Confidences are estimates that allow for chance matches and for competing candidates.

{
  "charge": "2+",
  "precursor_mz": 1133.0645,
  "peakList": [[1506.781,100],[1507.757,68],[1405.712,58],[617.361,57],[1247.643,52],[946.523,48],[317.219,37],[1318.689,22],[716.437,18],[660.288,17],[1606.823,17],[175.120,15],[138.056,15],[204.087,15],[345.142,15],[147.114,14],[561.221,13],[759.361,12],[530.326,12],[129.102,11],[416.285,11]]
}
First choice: VSTQDEVTSADSVTEVSNVGLK
Confidence in the match: high, 99%
PTMs: none
Monoisotopic mass: 2264.1020 Da
Precursor mass error: +5.5 ppm
Share of listed intensity explained: 77%
Bond coverage: 12 of 21
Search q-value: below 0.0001
Precursor neutral mass: 2264.114 Da
Order taken from the database: V1-E6, D11-V13, T14-E15, G20-L21
Ion assignments: 129.10: y1-H2O, 147.11: y1, 317.22: y3, 345.14: internal-TQD, 416.29: y4, 530.33: y5, 617.36: y6, 660.29: b6, 716.44: y7, 759.36: b7, 946.52: y9, 1247.64: y12, 1318.69: y13, 1405.71: y14, 1506.78: y15

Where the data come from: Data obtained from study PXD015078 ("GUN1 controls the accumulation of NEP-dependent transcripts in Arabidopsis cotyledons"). Sample origin: Arabidopsis thaliana. Sample conditions: strain: Col-0; genotype: wild type; material: seedlings (cotyledons); treatment: lincomycin; time: 6 days after sowing; extract: soluble protein fraction. The peptides come from proteins digested with trypsin. Acquired on Q Exactive.